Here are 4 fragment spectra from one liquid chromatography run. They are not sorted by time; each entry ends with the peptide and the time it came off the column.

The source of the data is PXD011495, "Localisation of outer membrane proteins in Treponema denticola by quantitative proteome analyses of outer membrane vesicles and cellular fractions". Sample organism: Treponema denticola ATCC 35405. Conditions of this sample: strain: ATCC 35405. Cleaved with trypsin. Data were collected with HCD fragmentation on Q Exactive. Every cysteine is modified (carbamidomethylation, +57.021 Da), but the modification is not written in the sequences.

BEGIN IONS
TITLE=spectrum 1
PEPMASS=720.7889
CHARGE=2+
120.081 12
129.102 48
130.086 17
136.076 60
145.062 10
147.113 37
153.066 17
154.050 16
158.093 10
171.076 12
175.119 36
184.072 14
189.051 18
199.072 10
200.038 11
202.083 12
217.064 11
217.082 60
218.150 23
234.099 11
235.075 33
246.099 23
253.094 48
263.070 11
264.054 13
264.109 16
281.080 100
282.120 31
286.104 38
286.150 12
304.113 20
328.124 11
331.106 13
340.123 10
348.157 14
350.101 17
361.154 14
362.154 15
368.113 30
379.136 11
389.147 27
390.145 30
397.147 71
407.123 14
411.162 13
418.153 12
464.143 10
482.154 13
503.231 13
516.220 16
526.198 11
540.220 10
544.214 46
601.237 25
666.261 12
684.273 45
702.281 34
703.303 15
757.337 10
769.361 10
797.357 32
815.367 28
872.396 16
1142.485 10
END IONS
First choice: GSHDFGTIGSGGSM[Oxidation]D
Estimated confidence: very high
Ion assignments:
imm. F: 120.08
b2: 145.06
int. GSG-18: 184.07
int. GSG: 202.08
int. SM[Oxidation]-18: 217.06
y2-64: 217.08
int. SM[Oxidation]: 235.08
int. HD: 253.09
y2-18: 263.07
b3-18: 264.11
y2: 281.08
b3: 282.12
y3-64: 304.11
int. SHD: 340.12
y3-18: 350.10
y3: 368.11
b4-18: 379.14
b4: 397.15
y4-18: 407.12
y5-18: 464.14
y5: 482.15
a5: 516.22
b5-18: 526.20
b5: 544.21
b6: 601.24
b7-18: 684.27
b7: 702.28
b8-18: 797.36
b8: 815.37
b9: 872.40
b13-18: 1142.49
Elution time: 38.5 minutes

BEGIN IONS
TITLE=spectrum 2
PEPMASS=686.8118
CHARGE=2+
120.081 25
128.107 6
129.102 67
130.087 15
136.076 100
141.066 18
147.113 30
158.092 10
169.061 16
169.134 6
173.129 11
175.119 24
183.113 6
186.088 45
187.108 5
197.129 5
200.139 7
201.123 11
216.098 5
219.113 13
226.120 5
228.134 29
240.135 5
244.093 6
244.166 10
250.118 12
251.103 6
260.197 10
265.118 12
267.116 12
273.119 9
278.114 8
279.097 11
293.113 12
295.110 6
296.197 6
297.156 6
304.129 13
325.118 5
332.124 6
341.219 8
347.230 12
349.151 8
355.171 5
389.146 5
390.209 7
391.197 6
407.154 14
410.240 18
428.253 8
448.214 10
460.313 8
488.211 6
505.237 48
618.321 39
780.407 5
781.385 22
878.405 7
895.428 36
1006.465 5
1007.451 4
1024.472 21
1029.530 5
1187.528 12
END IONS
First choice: ANYENYLGGTRD
Estimated confidence: very high
Ion assignments:
imm. Y: 136.08
a2: 158.09
b2-17: 169.06
b2: 186.09
int. GGT: 216.10
int. LGG: 228.13
int. EN: 244.09
int. NY-28: 250.12
int. YE-28: 265.12
y2-17: 273.12
int. NY: 278.11
int. YE: 293.11
b3-17: 332.12
b3: 349.15
int. NYE-18: 389.15
y3: 391.20
int. NYE: 407.15
y4: 448.21
y5-17: 488.21
y5: 505.24
y6: 618.32
y7: 781.39
y8-17: 878.41
y8: 895.43
y9-18: 1006.47
y9-17: 1007.45
y9: 1024.47
y10: 1187.53
Elution time: 47.4 minutes

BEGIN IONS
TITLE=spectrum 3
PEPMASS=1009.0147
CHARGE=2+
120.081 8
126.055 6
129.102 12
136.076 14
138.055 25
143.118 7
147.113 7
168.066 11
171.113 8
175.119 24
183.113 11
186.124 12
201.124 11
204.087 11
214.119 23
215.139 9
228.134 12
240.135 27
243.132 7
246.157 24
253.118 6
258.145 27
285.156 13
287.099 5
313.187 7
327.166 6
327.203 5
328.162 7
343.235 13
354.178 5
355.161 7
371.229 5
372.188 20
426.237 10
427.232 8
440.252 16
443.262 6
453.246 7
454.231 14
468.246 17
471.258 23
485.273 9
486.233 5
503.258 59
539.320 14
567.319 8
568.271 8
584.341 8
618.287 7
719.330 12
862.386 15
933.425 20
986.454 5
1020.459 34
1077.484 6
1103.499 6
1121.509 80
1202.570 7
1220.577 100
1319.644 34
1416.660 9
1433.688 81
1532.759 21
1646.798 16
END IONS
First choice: ISGLNVNVVTSAE[Methyl]TDQEAR
Estimated confidence: high
Ion assignments:
int. GL-28: 143.12
int. GL: 171.11
y1: 175.12
b2-18: 183.11
int. NV-28: 186.12
b2: 201.12
int. NV: 214.12
int. LN: 228.13
b3-18: 240.14
y2: 246.16
b3: 258.15
int. GLN: 285.16
int. VNV: 313.19
int. LNV: 327.20
int. NVN: 328.16
a4: 343.24
b4: 371.23
int. SGLN: 372.19
int. NVNV: 427.23
b5-17: 468.25
b5: 485.27
y4-17: 486.23
y4: 503.26
b6-17: 567.32
b6: 584.34
y5: 618.29
y6: 719.33
y7: 862.39
y8: 933.43
y9: 1020.46
y10-18: 1103.50
y10: 1121.51
y11-18: 1202.57
y11: 1220.58
y12: 1319.64
y13-17: 1416.66
y13: 1433.69
y14: 1532.76
y15: 1646.80
Elution time: 71.8 minutes

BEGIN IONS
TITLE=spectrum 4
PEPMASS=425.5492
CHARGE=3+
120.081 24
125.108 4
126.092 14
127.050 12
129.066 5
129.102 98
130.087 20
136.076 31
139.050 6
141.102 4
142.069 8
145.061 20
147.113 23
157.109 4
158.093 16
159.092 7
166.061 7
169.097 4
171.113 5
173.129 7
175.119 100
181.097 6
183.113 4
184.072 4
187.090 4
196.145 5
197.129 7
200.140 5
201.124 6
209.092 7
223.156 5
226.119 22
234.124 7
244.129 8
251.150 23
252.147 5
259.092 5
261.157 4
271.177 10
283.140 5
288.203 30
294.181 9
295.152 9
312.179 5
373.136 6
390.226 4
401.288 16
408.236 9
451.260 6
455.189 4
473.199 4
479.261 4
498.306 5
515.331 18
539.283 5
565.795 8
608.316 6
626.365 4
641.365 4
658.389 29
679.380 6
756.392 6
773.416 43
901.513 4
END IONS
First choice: GSGGDKDE[Methyl]NILR
Estimated confidence: high
Ion assignments:
b2-18: 127.05
b2: 145.06
y1-18: 157.11
y1-17: 158.09
y1: 175.12
b3-18: 184.07
int. DK: 244.13
int. DE[Methyl]: 259.09
y2-17: 271.18
y2: 288.20
int. DE[Methyl]N: 373.14
y3: 401.29
y7^2: 451.26
y4-17: 498.31
y4: 515.33
y10^2: 565.80
y5-17: 641.37
y5: 658.39
y6-17: 756.39
y6: 773.42
y7: 901.51
Elution time: 32.8 minutes